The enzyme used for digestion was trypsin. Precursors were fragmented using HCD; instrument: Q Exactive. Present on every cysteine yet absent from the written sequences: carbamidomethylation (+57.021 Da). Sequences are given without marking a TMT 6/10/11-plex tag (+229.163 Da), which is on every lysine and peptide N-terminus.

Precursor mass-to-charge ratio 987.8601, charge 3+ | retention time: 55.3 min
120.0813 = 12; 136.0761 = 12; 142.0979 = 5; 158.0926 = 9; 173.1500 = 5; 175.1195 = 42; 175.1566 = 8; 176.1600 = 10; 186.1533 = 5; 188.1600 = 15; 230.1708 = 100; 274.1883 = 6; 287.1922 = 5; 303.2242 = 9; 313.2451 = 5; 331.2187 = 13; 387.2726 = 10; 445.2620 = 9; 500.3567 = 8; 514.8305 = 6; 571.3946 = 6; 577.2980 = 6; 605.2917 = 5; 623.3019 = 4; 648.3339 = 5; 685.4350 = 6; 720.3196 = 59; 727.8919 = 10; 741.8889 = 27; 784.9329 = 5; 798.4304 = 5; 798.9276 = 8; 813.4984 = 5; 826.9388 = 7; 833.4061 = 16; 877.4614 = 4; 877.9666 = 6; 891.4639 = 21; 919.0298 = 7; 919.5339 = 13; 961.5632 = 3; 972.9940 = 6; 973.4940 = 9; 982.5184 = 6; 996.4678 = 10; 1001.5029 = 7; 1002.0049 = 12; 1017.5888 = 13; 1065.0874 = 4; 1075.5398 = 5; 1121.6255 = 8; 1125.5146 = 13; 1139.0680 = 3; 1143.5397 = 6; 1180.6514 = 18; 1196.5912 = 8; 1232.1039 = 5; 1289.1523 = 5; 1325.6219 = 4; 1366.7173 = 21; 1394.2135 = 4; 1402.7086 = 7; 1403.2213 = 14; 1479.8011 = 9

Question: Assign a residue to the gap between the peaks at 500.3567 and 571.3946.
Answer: A gap of 71.0379 fits alanine (A), residue mass 71.0371.

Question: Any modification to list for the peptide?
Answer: Modifications to report: none.

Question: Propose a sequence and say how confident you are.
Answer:
#1 TNCDLYEKLGEYGFQNAILVR	99%

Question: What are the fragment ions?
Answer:
- imm. F, 120.0813
- imm. Y, 136.0761
- y1-17, 158.0926
- y1, 175.1195
- cleaved tag, 230.1708
- y2, 274.1883
- a1, 303.2242
- b1, 331.2187
- y3, 387.2726
- b2, 445.2620
- y4, 500.3567
- y5, 571.3946
- a3, 577.2980
- b3, 605.2917
- y6, 685.4350
- b4, 720.3196
- b8^2+, 741.8889
- b9^2+, 798.4304
- b9^2+ iso1, 798.9276
- y7, 813.4984
- b10^2+, 826.9388
- b5, 833.4061
- b11^2+, 891.4639
- y14^2+, 919.0298
- y14^2+ iso1, 919.5339
- b12^2+, 972.9940
- b12^2+ iso1, 973.4940
- b6, 996.4678
- b13^2+, 1001.5029
- b13^2+ iso1, 1002.0049
- y9, 1017.5888
- y16^2+, 1065.0874
- y17^2+, 1121.6255
- b7, 1125.5146
- b15^2+, 1139.0680
- y10, 1180.6514
- y12, 1366.7173
- y13, 1479.8011

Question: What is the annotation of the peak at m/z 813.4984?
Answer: The peak at m/z 813.4984 is assigned to y7, which represents the last 7 residues (QNAILVR), charge 1+.